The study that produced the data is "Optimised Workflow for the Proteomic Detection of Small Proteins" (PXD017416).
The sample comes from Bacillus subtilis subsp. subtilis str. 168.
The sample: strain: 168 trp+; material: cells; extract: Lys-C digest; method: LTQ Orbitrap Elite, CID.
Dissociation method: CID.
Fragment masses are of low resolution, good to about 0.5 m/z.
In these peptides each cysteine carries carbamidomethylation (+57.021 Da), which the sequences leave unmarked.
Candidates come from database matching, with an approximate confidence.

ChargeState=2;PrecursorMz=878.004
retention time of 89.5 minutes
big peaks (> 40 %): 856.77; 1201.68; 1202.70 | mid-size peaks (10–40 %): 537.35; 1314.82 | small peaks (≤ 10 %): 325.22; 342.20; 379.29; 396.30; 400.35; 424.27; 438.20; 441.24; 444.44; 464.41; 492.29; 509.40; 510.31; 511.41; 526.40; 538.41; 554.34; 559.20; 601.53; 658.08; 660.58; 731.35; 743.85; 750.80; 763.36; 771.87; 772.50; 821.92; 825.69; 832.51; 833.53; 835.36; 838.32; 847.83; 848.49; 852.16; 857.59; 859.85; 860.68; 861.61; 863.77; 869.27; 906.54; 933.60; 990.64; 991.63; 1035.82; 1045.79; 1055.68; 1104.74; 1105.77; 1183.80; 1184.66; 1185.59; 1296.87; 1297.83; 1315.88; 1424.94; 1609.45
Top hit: LVGK[Carbamyl]LPNGTTATDLALK
ID confidence: 55%
Alternative assignments: [Carbamyl]-LVGKLPNGTTATDLALK 35%
Positional isomers that this scan does not fully resolve.
Protein: Aconitate hydratase A (citB, P09339)
Residues: 261-277
Protein's organism: Bacillus subtilis
Assignments for the first candidate: {"660.58": "y6+", "731.35": "y7+", "832.51": "y8+", "990.64": "y10+", "1104.74": "y11+", "1201.68": "y12+", "601.53": "y12++", "1314.82": "y13+", "658.08": "y13++", "771.87": "y15++", "441.24": "b4+", "554.34": "b5+", "1183.80": "y12-H2O+", "1184.66": "y12-NH3+", "424.27": "b4-NH3+", "537.35": "b5-NH3+", "526.40": "a5+", "538.41": "b5-NH3+ M+1", "833.53": "y8+ M+1", "991.63": "y10+ M+1", "1105.77": "y11+ M+1", "1185.59": "y12-NH3+ M+1", "1202.70": "y12+ M+1", "1315.88": "y13+ M+1"}